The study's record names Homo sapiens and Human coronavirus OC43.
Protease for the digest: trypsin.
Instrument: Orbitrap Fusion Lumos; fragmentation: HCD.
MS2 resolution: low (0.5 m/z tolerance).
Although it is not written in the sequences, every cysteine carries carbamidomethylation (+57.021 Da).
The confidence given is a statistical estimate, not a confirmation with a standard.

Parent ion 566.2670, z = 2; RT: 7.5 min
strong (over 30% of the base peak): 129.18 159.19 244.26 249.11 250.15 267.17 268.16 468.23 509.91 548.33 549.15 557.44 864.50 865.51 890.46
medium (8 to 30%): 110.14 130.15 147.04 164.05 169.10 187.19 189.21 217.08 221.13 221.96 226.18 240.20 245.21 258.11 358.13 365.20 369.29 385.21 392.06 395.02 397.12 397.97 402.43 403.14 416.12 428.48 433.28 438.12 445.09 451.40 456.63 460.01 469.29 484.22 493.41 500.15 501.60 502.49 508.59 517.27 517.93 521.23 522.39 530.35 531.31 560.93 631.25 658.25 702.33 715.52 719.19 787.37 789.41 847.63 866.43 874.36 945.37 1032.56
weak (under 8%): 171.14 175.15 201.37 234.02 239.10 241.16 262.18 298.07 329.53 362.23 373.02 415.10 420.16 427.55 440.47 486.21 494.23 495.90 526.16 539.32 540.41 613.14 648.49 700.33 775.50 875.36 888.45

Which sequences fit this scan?
VSASEQGGGDPK (0.99)

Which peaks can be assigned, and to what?
129.18 (y(1)-18), 147.04 (y(1)), 159.19 (a(2)), 169.10 (b(2)-18), 187.19 (b(2)), 240.20 (b(3)-18), 244.26 (y(2)), 258.11 (b(3)), 530.35 (y(6)), 557.44 (prec-18^2), 658.25 (y(7)), 787.37 (y(8)), 874.36 (y(9)), 875.36 (y(9) isotope), 888.45 (b(10)), 945.37 (y(10)), 1032.56 (y(11))

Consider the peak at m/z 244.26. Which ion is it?
m/z 244.26 represents y(2), namely the last 2 residues (PK), charge 1+.

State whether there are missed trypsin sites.
No missed sites.

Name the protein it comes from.
SUN domain-containing ossification factor (SUCO, Q9UBS9, Homo sapiens), residues 221 to 232.

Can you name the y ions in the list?
y1, y2, y6, y7, y8, y9, y10 and y11.